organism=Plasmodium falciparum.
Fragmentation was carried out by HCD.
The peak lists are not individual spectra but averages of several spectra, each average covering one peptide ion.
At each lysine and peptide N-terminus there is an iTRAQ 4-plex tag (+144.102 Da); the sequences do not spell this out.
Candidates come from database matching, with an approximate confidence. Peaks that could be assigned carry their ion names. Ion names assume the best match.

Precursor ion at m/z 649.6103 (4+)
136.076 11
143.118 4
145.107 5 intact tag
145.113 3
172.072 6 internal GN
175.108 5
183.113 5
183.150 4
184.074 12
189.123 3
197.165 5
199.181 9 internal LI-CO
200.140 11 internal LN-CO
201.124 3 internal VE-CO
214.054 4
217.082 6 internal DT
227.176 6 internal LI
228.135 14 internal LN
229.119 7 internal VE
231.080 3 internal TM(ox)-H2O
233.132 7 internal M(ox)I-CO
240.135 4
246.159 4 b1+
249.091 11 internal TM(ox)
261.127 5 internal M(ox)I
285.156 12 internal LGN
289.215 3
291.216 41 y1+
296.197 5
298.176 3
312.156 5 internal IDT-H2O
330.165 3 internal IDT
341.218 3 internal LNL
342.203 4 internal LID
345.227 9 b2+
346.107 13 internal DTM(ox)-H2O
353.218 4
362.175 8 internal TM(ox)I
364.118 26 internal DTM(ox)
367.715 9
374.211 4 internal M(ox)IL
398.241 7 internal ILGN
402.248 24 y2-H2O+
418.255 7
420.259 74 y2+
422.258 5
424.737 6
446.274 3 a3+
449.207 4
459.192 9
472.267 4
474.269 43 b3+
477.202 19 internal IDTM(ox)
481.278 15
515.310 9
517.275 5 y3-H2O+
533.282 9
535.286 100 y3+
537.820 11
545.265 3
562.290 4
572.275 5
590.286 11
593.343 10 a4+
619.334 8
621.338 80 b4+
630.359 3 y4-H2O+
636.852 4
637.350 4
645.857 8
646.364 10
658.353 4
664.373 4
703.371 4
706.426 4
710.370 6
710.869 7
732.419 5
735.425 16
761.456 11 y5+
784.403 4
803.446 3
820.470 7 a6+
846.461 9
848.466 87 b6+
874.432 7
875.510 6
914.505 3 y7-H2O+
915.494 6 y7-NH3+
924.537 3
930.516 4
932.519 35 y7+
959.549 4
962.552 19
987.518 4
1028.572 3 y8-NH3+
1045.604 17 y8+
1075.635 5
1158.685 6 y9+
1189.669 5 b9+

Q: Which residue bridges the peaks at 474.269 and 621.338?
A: Subtraction gives 147.069, which matches the residue mass of phenylalanine (F) (147.068).

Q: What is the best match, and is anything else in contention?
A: TVEFLNLIDTM(ox)ILGNLLDEK
Confidence: 99%